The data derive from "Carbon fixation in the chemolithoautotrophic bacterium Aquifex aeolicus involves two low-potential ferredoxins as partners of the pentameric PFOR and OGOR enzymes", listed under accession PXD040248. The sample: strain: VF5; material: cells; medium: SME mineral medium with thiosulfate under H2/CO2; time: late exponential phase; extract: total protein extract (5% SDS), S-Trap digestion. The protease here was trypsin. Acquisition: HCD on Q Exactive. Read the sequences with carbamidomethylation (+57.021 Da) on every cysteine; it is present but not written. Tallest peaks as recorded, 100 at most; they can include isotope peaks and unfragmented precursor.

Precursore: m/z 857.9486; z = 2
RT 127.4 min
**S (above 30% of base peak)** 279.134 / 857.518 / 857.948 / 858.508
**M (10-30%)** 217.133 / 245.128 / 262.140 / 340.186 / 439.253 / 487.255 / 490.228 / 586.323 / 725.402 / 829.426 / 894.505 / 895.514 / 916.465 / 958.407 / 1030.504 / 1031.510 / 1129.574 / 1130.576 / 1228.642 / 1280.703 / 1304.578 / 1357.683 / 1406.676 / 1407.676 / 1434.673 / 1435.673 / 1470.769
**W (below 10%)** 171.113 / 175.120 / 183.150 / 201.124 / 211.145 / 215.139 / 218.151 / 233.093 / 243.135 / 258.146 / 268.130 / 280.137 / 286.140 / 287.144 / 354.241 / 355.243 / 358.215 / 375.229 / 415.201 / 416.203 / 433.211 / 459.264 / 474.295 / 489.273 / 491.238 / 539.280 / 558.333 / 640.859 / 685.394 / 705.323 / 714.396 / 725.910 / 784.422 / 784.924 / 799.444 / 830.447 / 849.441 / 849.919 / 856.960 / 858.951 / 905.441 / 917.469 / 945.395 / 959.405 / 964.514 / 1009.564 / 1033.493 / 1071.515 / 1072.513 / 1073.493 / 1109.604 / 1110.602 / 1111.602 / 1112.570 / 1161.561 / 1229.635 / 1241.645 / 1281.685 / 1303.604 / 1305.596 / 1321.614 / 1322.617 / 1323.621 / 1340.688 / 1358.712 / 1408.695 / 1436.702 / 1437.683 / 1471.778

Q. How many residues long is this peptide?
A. Length: 15 residues.

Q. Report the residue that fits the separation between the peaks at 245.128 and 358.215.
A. The gap equals 113.087 and corresponds to leucine or isoleucine (L/I), which has a residue mass of 113.084.

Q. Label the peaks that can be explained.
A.
y2	262.140
y3	375.229
y4	474.295
y7	829.426
y8	916.465
y9	1030.504
y10	1129.574
y11	1228.642
y12	1357.683
y13	1470.769
y14^2+	784.422
b2	245.128
b3	358.215
b4	487.255
b5	586.323
b6	685.394
b7	799.444
b10	1112.570
b12	1340.688
a2	217.133
precursor-17^2+	849.441
precursor^2+	857.948
internal PLE	340.186
internal PLEV	439.253
y14^2+ isotope	784.924
y8 isotope	917.469
y9 isotope	1031.510
y10 isotope	1130.576
y11 isotope	1229.635
y13 isotope	1471.778

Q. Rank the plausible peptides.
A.
1. FPLEVVNSPEEVIDK [99%]

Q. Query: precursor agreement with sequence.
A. m/z calculated: 857.9485. Resulting error: +0.1 ppm.

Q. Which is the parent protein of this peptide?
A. Shikimate dehydrogenase (NADP(+)) (aroE, O67049), residues 166 to 180.

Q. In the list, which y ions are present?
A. y2, y3, y4, y7, y8, y9, y10, y11, y12, y13 and y14.